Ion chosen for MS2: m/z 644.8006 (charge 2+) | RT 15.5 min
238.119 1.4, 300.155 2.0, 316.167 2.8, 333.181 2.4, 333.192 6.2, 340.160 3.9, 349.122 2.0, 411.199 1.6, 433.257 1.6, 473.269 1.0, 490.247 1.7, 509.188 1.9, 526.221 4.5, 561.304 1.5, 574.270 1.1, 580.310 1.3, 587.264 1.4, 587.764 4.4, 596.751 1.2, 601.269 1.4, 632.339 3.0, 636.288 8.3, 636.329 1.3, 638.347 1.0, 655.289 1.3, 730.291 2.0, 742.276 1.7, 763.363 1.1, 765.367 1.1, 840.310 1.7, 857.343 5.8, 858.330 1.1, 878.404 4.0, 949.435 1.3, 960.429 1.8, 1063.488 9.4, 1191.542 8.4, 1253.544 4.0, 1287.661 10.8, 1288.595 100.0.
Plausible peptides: {"PQNADMAEVWK": "99%"}
Modified residues: none
Chemical formula: C56H85N15O18S
Mass error: -4.0 ppm
Matched intensity: 79%
Backbone bonds with an ion: 9 of 10
Protein: Sel1 domain protein repeat-containing protein (Amuc_0225, B2UMB9)
Residues: 316-326
Measured neutral mass: 1287.587 Da
Specificity: one end was not made by the enzyme
Stretches of unproven order: W10-K11
Interpreted peaks:
m/z 333.192: y2
m/z 561.304: y4
m/z 632.339: y5
m/z 878.404: y7
m/z 949.435: y8
m/z 1063.488: y9
m/z 1191.542: y10
m/z 340.160: b3
m/z 411.199: b4
m/z 526.221: b5
m/z 857.343: b8
m/z 316.167: y2-NH3
m/z 587.264: y10-H2O²⁺
m/z 587.764: y10-NH3²⁺
m/z 840.310: b8-NH3
m/z 636.288: precursor-NH3²⁺
m/z 1288.595: precursor
m/z 300.155: AEV internal

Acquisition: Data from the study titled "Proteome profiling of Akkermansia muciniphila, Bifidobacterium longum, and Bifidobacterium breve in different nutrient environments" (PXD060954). Sample: Akkermansia muciniphila ATCC BAA-835. The sample: strain: ATCC BAA-835; treatment: monoculture; medium: BHI base medium; material: cell pellet; time: 24 h. Protease for the digest: trypsin. Acquired on timsTOF Pro.